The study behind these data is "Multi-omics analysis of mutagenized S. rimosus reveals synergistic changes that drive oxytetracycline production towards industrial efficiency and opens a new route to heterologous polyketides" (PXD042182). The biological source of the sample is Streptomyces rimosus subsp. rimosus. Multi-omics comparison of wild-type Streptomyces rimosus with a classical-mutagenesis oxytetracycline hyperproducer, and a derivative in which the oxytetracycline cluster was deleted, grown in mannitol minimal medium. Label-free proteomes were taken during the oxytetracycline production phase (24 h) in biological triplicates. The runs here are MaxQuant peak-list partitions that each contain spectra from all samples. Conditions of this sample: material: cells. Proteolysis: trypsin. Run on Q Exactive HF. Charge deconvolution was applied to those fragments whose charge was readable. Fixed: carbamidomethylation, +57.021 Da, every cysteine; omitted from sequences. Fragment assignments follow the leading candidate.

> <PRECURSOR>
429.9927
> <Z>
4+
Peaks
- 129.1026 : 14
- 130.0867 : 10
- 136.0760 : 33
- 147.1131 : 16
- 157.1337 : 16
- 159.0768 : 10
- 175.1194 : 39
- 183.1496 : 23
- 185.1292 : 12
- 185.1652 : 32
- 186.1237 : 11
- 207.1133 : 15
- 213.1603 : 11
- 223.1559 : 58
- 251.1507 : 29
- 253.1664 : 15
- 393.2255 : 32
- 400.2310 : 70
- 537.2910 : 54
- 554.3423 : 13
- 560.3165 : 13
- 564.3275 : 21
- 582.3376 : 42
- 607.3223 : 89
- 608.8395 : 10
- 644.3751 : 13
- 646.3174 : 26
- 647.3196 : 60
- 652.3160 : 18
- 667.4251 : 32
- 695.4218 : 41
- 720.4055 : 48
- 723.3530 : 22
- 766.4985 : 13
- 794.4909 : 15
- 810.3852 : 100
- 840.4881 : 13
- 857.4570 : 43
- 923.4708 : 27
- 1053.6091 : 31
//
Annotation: 175.12 y1, 400.23 y4, 537.29 y5, 652.32 y6, 723.35 y7, 810.39 y8, 923.47 y9, 582.34 b6, 695.42 b7, 794.49 b8, 253.17 b2-NH3, 564.33 b6-H2O, 554.34 a6, 667.43 a7, 766.50 a8
ID: IRPGGTLVISADHPGAR (near certain)
Mods: none
Chemical formula: C74H125N25O22
Theoretical neutral mass: 1715.9431 Da
Explained intensity: 44%
Backbone bonds with an ion: 9 of 16
Neutral mass: 1715.942 Da
Stretches of unproven order: I1-T6, P14-A16